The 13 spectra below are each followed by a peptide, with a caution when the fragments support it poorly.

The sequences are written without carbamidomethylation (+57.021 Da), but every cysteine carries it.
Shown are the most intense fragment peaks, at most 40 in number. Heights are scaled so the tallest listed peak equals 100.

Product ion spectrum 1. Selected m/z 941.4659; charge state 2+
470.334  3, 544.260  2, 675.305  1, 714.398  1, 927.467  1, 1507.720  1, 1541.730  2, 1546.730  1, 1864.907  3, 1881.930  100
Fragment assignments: 470.334: y4, 714.398: y6, 544.260: b5, 675.305: b6, 1881.930: precursor
Ranked matches:
1. DLLSDMVQEHDEPILK	0.90

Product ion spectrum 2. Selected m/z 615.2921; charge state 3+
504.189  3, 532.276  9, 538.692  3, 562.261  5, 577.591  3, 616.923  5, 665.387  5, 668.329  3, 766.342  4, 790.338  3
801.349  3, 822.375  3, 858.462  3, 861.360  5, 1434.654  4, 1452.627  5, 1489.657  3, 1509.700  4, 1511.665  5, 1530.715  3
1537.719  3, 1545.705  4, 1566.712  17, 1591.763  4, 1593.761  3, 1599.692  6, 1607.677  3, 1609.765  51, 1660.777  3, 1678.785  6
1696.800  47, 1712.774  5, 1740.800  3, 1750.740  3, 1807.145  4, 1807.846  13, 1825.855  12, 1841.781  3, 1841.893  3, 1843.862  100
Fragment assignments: no assignments
Ranked matches: not identified

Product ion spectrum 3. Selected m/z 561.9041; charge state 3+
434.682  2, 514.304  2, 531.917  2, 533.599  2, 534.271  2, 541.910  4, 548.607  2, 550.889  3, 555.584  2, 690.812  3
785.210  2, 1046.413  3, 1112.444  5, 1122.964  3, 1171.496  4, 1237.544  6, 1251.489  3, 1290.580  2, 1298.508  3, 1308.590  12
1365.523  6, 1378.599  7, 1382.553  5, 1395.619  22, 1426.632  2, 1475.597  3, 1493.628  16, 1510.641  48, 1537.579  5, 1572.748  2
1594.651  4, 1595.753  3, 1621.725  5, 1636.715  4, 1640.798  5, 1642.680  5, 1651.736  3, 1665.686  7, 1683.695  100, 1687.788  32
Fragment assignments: no assignments
Ranked matches: no confident match

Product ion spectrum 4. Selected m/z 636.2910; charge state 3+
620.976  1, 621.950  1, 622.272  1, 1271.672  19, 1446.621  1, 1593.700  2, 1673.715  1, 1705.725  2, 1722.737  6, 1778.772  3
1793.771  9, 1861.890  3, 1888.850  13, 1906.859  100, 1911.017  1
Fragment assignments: 1446.621: y12, 1593.700: y13, 1722.737: y14, 1793.771: y15, 1673.715: b14, 1705.725: y14-NH3, 1906.859: precursor
Ranked matches:
1. IAEFTTNLTEEEEKSK plus a calcium ion in place of two protons (+37.947 Da), site not determined	0.40

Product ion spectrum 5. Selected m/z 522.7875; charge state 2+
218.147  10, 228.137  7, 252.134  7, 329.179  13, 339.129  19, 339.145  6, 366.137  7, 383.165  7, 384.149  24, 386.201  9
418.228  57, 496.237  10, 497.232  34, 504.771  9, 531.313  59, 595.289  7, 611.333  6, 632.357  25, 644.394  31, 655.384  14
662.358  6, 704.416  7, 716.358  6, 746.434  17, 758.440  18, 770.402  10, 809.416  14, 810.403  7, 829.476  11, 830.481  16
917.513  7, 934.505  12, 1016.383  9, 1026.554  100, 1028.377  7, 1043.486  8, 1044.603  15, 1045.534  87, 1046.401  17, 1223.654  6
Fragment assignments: 218.147: y2, 418.228: y4, 531.313: y5, 644.394: y6, 758.440: y7, 829.476: y8, 329.179: y3-H2O, 383.165: b4-H2O, 384.149: b4-NH3, 497.232: b5-NH3, 809.416: b8-H2O, 810.403: b8-NH3, 386.201: internal-SANL
Ranked matches:
1. QSANLLAEAK	0.99

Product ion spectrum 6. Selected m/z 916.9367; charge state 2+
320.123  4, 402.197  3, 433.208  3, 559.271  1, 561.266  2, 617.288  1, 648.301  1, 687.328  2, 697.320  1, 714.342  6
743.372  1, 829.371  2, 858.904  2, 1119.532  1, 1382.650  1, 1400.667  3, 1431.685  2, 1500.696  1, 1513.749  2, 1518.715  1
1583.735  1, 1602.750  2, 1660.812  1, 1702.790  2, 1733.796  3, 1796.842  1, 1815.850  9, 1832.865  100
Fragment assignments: 714.342: y6, 1400.667: y12, 1513.749: y13, 1660.812: y14, 320.123: b3, 433.208: b4, 1119.532: b10, 697.320: y6-NH3, 1382.650: y12-H2O, 1832.865: precursor
Ranked matches:
1. GDFLFSSDHLIEMATK, carrying a sodium ion in place of a proton (+21.982 Da) at an undetermined site	0.40

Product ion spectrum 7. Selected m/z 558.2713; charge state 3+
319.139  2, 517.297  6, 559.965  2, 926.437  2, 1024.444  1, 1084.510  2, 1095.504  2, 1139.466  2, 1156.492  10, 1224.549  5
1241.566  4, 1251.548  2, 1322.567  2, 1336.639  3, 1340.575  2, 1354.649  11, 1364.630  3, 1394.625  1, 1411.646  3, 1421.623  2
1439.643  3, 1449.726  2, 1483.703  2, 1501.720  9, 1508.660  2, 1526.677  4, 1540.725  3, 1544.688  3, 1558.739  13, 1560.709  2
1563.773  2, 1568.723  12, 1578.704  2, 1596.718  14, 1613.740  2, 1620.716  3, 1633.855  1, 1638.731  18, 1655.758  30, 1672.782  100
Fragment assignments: 517.297: y5, 1241.566: y11, 1354.649: y12, 1501.720: y13, 1558.739: y14, 319.139: b3, 1156.492: b10, 1340.575: b12, 1439.643: b13, 1526.677: b14, 1095.504: y10-H2O, 1224.549: y11-NH3, 1336.639: y12-H2O, 1483.703: y13-H2O, 1540.725: y14-H2O, 1024.444: b9-NH3, 1139.466: b10-NH3, 1322.567: b12-H2O, 1421.623: b13-H2O, 1508.660: b14-H2O, 1411.646: a13, 1672.782: precursor
Ranked matches:
1. NGFIQSLKDDPSVSK and a potassium ion in place of a proton (+37.956 Da), position not fixed by the fragments	0.90

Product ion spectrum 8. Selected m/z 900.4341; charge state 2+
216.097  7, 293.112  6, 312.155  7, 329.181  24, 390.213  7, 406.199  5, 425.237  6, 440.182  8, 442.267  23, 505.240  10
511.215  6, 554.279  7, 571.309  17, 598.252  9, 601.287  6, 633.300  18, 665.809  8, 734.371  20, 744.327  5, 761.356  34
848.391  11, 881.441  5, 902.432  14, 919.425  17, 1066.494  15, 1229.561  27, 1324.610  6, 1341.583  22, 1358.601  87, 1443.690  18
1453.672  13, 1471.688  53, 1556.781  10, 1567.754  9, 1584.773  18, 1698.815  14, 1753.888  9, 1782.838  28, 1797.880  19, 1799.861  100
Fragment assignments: 1358.601: y13, 1471.688: y14, 329.181: b4, 442.267: b5, 1341.583: y13-NH3, 1453.672: y14-H2O, 1799.861: precursor
Ranked matches:
1. VASALSSGSESSDRSGFR	0.25
2. TNIIRDYLEDQQGGR plus a sodium ion in place of a proton (+21.982 Da), site not determined	0.15
The fragments do not clearly separate these candidates.

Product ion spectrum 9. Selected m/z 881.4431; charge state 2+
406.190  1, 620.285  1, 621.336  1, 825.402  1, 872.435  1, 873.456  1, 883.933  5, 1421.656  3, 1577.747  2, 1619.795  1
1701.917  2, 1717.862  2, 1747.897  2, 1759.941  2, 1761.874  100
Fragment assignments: 406.190: y3, 620.285: y5, 1421.656: y12, 1577.747: y14, 621.336: b12++, 872.435: precursor-H2O++, 1761.874: precursor
Ranked matches:
1. LAGVGVEHEHLVDCAR	0.90

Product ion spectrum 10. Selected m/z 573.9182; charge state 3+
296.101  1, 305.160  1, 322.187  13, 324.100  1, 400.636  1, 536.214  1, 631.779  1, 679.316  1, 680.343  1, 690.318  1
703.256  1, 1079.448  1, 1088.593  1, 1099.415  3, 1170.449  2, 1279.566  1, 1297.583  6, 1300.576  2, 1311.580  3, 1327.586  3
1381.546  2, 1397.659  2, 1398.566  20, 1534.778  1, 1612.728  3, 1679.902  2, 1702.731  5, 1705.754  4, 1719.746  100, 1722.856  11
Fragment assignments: 322.187: y2, 1297.583: y11, 324.100: b2, 1099.415: b9, 1170.449: b10, 1398.566: b12, 305.160: y2-NH3, 1279.566: y11-H2O, 690.318: y12-NH3++, 1381.546: b12-NH3, 296.101: a2, 1719.746: precursor
Ranked matches:
1. CYVPQNLGEALDFR, carrying a potassium ion in place of a proton (+37.956 Da) at an undetermined site	0.40

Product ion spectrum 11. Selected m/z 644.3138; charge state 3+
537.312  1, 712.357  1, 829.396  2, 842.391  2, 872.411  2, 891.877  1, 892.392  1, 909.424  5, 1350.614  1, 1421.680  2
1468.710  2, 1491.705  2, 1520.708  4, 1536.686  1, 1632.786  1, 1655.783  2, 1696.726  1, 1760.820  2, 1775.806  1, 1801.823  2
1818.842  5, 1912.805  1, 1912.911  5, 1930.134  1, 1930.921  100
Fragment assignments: 1760.820: y14, 909.424: y15++, 1350.614: b11, 1520.708: b13, 872.411: y14-NH3++, 1930.921: precursor
Ranked matches:
1. LGEYYLQNAFLVAYTK with a calcium ion in place of two protons (+37.947 Da); the site is not settled	0.40
2. LDAQGARWMEKHGFER	0.10
The fragments do not clearly separate these candidates.

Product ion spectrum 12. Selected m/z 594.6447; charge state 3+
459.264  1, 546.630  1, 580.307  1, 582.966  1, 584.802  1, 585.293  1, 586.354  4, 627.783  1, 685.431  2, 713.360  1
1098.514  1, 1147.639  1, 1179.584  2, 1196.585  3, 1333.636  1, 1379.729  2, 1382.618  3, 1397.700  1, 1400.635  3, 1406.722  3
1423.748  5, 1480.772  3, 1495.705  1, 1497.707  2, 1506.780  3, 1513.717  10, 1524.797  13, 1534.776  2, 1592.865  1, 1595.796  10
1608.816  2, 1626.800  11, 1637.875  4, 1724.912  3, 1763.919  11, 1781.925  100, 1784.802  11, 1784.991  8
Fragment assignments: 586.354: y5, 1423.748: y12, 1524.797: y13, 1637.875: y14, 546.630: y14+++, 1724.912: y15, 1196.585: b11, 1406.722: b13, 1534.776: b14, 1506.780: y13-H2O, 1781.925: precursor
Ranked matches:
1. GSLTFEPLTLVPIQTK, carrying a calcium ion in place of two protons (+37.947 Da) at an undetermined site	0.90

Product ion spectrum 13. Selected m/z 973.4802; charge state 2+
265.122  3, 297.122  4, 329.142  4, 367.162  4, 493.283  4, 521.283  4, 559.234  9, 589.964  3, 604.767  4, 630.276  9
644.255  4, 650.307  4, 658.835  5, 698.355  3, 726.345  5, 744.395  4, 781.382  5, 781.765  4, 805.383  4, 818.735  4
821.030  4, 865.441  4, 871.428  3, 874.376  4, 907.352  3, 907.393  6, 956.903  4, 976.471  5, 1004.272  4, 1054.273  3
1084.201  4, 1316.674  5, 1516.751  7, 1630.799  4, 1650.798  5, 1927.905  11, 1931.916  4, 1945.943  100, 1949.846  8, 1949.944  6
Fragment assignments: 493.283: y4, 1316.674: y11, 658.835: y11++, 1516.751: y13, 1630.799: y14, 865.441: y15++, 559.234: b5, 630.276: b6, 1945.943: precursor
Ranked matches:
1. TDVNEAPQFSQHVFQAK	0.90

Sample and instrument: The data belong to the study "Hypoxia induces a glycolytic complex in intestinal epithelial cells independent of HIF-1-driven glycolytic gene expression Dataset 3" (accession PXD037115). Organism(s): Homo sapiens. The study asks how hypoxia promotes glycolysis beyond HIF-1-driven transcription of glycolytic enzymes. Rate-limiting glycolytic enzymes were immunoprecipitated from Caco-2 intestinal epithelial cells kept in normoxia or hypoxia (1% O2), and their interactomes were analysed by mass spectrometry. Protein digestion was performed with trypsin. For these measurements the instrument was Q Exactive. Peaks come from MaxQuant's processed lists, in which most multiply charged fragments are given as 1+.